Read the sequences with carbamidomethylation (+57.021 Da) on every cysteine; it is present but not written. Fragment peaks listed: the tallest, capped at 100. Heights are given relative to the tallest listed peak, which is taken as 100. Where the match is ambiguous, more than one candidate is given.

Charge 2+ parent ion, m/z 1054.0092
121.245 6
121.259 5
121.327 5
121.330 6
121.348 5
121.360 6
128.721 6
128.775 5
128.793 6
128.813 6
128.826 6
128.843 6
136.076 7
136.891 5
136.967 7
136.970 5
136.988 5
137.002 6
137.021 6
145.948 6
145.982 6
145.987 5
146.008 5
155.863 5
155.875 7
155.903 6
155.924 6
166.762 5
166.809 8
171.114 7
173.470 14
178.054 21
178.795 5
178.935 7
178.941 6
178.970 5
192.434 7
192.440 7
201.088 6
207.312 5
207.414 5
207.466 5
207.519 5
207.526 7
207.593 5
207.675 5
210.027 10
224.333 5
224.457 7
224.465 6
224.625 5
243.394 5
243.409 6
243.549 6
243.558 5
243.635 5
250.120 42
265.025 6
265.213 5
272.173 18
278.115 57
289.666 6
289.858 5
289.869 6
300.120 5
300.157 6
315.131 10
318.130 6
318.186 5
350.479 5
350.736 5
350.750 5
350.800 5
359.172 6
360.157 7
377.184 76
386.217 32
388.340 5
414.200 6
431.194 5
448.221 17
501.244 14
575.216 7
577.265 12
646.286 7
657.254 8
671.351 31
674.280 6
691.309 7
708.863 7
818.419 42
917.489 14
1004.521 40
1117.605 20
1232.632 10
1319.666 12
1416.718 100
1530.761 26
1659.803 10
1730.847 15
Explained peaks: 272.173 (y2 +PR), 386.217 (y3 +N), 501.244 (y4 +D), 671.351 (y6 +GL), 818.419 (y7 +F), 917.489 (y8 +V), 1004.521 (y9 +S), 1117.605 (y10 +L), 1232.632 (y11 +D), 1319.666 (y12 +S), 1416.718 (y13 +P), 708.863 (y13(2+)), 1530.761 (y14 +N), 1659.803 (y15 +E), 1730.847 (y16 +A), 278.115 (b2 +NY), 377.184 (b3 +V), 448.221 (b4 +A), 577.265 (b5 +E), 691.309 (b6 +N), 359.172 (b3-H2O), 360.157 (b3-NH3), 431.194 (b4-NH3), 674.280 (b6-NH3), 250.120 (a2), 171.114 (int. VA), 201.088 (int. AE), 300.120 (int. PSD), 300.157 (int. VAE), 315.131 (int. AEN), 414.200 (int. VAEN), 136.076 (immonium Y)
Candidate sequences:
#1 NYVAENPSDLSVFGLDNPR (99%)
Modified residues: none
Backbone bonds with an ion: 15 of 18
Neutral mass: 2106.004 Da
Residues whose order the peaks leave open: N1-Y2, G14-L15, P18-R19

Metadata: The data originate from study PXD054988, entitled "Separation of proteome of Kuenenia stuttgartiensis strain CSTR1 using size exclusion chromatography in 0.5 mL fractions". Sample source (organism): Candidatus Kuenenia stuttgartensis. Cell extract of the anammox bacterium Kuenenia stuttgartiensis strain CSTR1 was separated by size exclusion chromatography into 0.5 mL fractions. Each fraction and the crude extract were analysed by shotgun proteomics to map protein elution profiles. Sample details: run type: fraction series; strain: CSTR1; material: cell extract; extract: size exclusion fraction F3 (0.5 mL); fraction: F3. enzyme=trypsin. Setup: Orbitrap Fusion, HCD.